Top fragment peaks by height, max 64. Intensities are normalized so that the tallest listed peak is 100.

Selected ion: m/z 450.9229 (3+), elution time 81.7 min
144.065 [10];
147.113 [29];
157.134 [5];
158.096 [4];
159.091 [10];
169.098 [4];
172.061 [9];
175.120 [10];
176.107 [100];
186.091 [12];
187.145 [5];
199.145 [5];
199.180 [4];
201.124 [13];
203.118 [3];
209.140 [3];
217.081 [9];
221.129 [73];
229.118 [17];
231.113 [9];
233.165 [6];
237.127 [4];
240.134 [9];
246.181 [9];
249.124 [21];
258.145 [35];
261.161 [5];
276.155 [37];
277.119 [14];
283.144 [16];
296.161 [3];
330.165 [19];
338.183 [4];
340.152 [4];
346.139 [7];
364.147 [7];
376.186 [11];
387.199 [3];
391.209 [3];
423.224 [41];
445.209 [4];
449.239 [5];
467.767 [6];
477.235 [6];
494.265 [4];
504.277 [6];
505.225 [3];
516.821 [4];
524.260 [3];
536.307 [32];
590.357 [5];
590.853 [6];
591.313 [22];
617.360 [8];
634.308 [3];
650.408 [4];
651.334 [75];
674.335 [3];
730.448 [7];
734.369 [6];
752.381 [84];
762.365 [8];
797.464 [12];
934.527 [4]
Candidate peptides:
* (ac)-EFSRPPLVHVK, very likely
Mods: acetylation on the N-terminus
Elemental formula: C63H99N17O16
Monoisotopic mass: 1349.7456 Da
Precursor mass error: +1.0 ppm
Explained intensity: 10%
Bond coverage: 5 of 10
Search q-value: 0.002
Protein: Sulfotransferase 1A1 (Sult1a1, P17988)
Residues: 2-12
Protein's organism: Rattus norvegicus
Marked peaks: y(1) (147.11); y(2) (246.18); y(9)^2 (516.82); y(10)^2 (590.36); b(1) (172.06); b(5)^2 (330.17); a(1) (144.07); y(10)^2 iso1 (590.85)
Looks chimeric with: FTDLFEK, 2+, precursor 450.23. Ions: b(2) (249.12); y(2) (276.16); y(3) (423.22); b(4) (477.24); y(4) (536.31); y(5) (651.33); y(6) (752.38)

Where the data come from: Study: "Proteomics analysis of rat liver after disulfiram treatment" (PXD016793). The sample was taken from Rattus norvegicus. Conditions of this sample: strain: Sprague-Dawley; material: liver; treatment: none (standard diet alone); dose: 0 mg/kg body weight; medium: standard diet; time: 12 weeks. The sample was digested using trypsin. Instrument used: Q Exactive. Fragmentation used: HCD.